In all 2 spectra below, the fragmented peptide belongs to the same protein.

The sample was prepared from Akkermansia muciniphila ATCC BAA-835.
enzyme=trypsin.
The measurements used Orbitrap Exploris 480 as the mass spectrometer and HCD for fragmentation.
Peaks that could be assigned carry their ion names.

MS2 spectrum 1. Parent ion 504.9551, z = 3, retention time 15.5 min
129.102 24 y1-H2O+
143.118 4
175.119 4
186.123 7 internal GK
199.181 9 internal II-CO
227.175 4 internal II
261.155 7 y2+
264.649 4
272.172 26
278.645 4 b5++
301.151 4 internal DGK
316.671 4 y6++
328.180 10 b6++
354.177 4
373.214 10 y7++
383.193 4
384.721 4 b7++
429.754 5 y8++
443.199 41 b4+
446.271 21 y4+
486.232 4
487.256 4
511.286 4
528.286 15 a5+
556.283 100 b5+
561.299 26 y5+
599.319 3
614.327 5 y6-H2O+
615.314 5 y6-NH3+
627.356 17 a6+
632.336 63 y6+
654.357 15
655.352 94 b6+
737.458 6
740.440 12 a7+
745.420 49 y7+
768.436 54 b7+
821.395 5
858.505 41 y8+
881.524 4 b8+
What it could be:
#1 RGDNLVIIADGKNK, 99%

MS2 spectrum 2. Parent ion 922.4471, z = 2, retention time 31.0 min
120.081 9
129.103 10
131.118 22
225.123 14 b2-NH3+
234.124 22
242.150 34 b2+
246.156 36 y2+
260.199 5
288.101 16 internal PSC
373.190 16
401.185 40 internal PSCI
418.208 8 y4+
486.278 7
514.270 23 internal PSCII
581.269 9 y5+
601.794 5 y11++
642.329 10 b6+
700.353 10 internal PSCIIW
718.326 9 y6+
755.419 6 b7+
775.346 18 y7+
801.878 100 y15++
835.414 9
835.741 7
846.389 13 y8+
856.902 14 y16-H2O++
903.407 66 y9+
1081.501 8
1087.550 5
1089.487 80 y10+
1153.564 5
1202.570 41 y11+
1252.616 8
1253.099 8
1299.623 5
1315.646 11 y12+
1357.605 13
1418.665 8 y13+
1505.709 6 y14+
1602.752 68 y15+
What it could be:
#1 IQPSCIIWGAGHYGDAR, 99%

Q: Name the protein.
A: alpha-L-fucosidase (Amuc_0392, B2UNB9).

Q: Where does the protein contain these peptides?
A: IQPSCIIWGAGHYGDAR (239-255), RGDNLVIIADGKNK (509-522).

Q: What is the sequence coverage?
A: 4% (31 of 709 residues).